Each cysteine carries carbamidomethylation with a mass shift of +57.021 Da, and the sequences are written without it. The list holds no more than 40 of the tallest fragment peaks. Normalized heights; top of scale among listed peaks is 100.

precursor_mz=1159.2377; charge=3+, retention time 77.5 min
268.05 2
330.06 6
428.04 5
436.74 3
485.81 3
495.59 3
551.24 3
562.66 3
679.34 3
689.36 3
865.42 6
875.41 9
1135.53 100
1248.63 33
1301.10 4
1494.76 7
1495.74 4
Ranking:
- ALELHDWSQCVLSAGSNIFVLPYGEVSEAQR (low)
Matched peaks:
m/z 1135.53: y10
m/z 1248.63: y11
m/z 875.41: y8
m/z 1494.76: y13
m/z 865.42: b7
m/z 689.36: y6
m/z 679.34: b6

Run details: The protease here was trypsin.